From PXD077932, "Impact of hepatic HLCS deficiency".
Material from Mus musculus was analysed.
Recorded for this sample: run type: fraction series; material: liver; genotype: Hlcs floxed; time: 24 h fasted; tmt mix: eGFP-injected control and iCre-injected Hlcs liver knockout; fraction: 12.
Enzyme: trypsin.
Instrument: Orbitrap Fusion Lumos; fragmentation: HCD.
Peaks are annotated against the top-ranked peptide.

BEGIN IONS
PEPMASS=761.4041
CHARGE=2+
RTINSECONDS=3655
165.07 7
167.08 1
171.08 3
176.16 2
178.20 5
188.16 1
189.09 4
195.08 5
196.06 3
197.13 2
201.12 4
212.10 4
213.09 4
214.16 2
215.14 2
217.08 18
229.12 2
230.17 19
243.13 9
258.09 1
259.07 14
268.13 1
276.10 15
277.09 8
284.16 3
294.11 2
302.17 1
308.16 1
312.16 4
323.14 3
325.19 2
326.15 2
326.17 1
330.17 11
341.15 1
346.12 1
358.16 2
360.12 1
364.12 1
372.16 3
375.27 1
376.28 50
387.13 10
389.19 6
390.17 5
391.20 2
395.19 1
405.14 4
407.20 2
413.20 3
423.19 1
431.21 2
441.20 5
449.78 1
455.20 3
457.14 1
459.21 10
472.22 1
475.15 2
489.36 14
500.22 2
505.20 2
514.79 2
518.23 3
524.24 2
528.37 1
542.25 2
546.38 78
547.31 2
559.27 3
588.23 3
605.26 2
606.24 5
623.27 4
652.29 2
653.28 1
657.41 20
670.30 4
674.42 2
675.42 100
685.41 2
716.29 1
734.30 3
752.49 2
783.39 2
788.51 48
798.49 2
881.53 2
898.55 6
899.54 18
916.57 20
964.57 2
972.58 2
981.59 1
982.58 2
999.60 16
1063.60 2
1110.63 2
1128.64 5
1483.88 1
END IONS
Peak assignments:
mz,ion
376.28,y1 +K(tmt)
489.36,y2 +L
546.38,y3 +G
675.42,y4 +E
788.51,y5 +I
916.57,y6 +Q
1063.60,y7 +M(ox)
217.08,b2 +TD
330.17,b3 +L
459.21,b4 +E
606.24,b5 +M(ox)
734.30,b6 +Q
528.37,y3-H2O
657.41,y4-H2O
898.55,y6-H2O
899.54,y6-NH3
449.78,y6-H2O++
999.60,y7-CH4SO
1128.64,y8-CH4SO
312.16,b3-H2O
441.20,b4-H2O
542.25,b5-CH4SO
588.23,b5-H2O
670.30,b6-CH4SO
716.29,b6-H2O
783.39,b7-CH4SO
189.09,a2
302.17,a3
431.21,a4
201.12,internal DL-CO
215.14,internal LE-CO
229.12,internal DL
243.13,internal LE
259.07,internal EM(ox)-H2O
276.10,internal M(ox)Q
277.09,internal EM(ox)
358.16,internal DLE
372.16,internal LEM(ox)-H2O
387.13,internal EM(ox)Q-H2O
389.19,internal M(ox)QI
390.17,internal LEM(ox)
405.14,internal EM(ox)Q
505.20,internal DLEM(ox)
518.23,internal LEM(ox)Q
230.17,cleaved tag
Sequences that fit:
1. TDLEM(ox)QIEGLK(tmt) | very strong
PTMs: oxidation on M5 and a TMT 6/10/11-plex tag on K11
Formula: C62[13C]4H113N14[15N]O23S
Bond coverage: 9 of 10
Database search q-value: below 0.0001
Source protein: Keratin, type I cytoskeletal 16 (KRT16, P08779)
Location: 235-245
Measured neutral mass: 1520.794 Da